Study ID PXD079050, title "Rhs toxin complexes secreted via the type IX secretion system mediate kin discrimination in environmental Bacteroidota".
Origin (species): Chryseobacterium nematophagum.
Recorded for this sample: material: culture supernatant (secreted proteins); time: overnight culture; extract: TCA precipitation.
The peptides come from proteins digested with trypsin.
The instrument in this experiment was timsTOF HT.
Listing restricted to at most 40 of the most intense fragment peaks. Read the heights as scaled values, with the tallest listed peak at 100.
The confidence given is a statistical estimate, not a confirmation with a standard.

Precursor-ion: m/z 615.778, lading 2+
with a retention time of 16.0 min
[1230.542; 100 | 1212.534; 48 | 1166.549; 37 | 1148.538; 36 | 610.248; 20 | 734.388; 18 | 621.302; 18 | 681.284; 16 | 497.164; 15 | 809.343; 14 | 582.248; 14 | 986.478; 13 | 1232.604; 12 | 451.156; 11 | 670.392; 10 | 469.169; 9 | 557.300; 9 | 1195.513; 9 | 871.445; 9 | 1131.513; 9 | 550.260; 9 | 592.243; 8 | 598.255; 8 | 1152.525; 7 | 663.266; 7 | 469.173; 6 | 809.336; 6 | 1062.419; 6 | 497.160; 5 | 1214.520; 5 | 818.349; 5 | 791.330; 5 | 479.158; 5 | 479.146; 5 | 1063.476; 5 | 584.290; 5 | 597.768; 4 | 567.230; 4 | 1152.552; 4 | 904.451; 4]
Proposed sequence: EDDHLAQM(ox)QK (99%)
Formula: C49H79N15O20S; Theoretical neutral mass: 1229.5347 Da; Share of listed intensity explained: 54%; Backbone bonds with an ion: 6 of 9; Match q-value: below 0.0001; Residues the ladder does not order: E1-D2, M8-K10
Labelled peaks: y4+ at 550.260, y5+ at 621.302, y6+ at 734.388, y7+ at 871.445, y8+ at 986.478, b4+ at 497.164, b5+ at 610.248, b6+ at 681.284, b7+ at 809.343, y6-CH4SO+ at 670.392, b4-H2O+ at 479.158, b5-H2O+ at 592.243, b6-H2O+ at 663.266, b7-H2O+ at 791.330, a4+ at 469.169, a5+ at 582.248, parent+ at 1230.542